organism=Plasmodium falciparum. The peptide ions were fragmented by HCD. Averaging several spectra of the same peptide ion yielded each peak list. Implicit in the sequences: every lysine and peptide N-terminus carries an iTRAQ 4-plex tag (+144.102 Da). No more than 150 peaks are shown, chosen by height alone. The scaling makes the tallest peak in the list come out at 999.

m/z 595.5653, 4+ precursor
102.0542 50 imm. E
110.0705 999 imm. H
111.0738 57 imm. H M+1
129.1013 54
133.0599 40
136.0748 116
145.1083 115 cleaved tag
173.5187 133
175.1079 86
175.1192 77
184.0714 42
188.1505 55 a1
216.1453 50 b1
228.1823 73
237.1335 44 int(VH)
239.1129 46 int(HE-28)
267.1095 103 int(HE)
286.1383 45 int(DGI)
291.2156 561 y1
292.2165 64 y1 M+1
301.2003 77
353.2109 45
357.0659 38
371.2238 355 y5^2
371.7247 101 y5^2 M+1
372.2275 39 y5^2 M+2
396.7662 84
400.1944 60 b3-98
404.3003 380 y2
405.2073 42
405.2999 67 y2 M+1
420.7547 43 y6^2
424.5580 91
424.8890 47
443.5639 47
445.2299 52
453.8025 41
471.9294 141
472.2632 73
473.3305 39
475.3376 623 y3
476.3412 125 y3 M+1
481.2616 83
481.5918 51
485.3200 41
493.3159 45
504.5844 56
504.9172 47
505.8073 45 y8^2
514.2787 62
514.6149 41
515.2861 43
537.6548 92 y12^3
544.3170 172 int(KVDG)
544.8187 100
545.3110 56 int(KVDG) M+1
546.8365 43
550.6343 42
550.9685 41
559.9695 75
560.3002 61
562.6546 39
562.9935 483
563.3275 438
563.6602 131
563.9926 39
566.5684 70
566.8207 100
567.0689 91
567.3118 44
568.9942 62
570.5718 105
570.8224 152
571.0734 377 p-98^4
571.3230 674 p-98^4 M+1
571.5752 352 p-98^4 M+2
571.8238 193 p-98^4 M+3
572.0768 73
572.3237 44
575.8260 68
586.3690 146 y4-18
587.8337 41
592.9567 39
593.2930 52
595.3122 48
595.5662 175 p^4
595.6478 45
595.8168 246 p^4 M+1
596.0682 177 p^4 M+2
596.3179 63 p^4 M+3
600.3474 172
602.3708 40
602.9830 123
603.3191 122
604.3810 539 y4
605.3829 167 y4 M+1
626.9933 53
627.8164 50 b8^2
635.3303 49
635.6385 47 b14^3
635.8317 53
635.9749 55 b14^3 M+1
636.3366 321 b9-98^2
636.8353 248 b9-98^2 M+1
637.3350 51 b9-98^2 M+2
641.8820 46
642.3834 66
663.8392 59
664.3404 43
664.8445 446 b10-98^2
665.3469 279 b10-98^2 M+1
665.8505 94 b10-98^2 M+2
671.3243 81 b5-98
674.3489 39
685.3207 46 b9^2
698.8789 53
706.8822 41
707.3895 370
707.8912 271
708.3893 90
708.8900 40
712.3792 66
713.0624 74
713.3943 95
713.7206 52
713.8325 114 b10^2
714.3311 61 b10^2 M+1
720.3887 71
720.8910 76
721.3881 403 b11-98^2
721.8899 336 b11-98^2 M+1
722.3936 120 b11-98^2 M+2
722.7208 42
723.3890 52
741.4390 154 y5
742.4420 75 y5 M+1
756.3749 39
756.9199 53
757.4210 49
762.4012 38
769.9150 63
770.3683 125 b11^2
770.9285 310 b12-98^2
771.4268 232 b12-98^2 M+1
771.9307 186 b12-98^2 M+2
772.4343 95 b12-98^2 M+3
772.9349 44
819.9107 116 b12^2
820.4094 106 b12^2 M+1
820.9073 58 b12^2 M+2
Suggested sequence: AS(ph)DRDNKVDGIVHEALK
Reliability: 99%
Modifications: phosphorylation on S2 | Chemical formula: C90[13C]9H168N28[15N]3O34P | Theoretical neutral mass: 2378.2321 Da | Bonds covered: 11 of 16 | Order not shown by the fragments: S2-D5, N6-V8